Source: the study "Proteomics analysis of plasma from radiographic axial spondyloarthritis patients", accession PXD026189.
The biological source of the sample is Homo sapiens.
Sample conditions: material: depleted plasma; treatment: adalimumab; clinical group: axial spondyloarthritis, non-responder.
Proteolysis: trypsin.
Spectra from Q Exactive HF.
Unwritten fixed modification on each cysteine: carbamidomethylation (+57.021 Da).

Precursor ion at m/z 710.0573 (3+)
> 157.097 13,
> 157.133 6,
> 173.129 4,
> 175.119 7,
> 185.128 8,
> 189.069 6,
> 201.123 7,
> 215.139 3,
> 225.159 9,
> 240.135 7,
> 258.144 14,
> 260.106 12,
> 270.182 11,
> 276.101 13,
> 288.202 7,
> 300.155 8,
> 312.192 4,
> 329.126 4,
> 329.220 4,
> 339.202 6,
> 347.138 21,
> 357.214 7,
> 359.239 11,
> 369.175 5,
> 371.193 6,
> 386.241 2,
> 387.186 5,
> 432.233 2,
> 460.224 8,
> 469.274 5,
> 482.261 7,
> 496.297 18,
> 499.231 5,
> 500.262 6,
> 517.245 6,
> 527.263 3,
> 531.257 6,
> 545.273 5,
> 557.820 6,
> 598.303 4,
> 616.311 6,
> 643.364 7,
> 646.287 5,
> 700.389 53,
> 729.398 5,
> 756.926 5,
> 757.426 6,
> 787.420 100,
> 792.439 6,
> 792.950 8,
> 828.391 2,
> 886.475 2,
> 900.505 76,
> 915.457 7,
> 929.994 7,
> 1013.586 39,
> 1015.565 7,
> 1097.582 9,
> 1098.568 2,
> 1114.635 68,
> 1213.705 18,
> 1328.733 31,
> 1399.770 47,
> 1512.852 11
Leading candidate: VGLSGMAIADVTLLSGFHALR
Match probability: 99%
Modified residues: none | Formula: C95H158N26O27S | Theoretical neutral mass: 2127.1510 Da | Precursor error: -0.5 ppm | Bond coverage: 18 of 20 | Measured neutral mass: 2127.150 Da
Matched peaks: 175.119 = y1, 288.202 = y2, 359.239 = y3, 496.297 = y4, 643.364 = y5, 700.389 = y6, 787.420 = y7, 900.505 = y8, 1013.586 = y9, 1114.635 = y10, 557.820 = y10²⁺, 1213.705 = y11, 1328.733 = y12, 1399.770 = y13, 1512.852 = y14, 756.926 = y14²⁺, 792.439 = y15²⁺, 886.475 = y17²⁺, 929.994 = y18²⁺, 157.097 = b2, 270.182 = b3, 357.214 = b4, 545.273 = b6, 616.311 = b7, 729.398 = b8, 915.457 = b10, 339.202 = b4-H2O, 527.263 = b6-H2O, 598.303 = b7-H2O, 329.220 = a4, 157.133 = int. AI-CO, 173.129 = int. LS-CO, 185.128 = int. AI, 189.069 = int. GM, 201.123 = int. LS, 215.139 = int. TL, 240.135 = int. GLS-H2O, 258.144 = int. GLS, 260.106 = int. GMA, 276.101 = int. SGM, 300.155 = int. IAD, 347.138 = int. SGMA, 371.193 = int. AIAD, 387.186 = int. ADVT, 757.426 = y14²⁺ 13C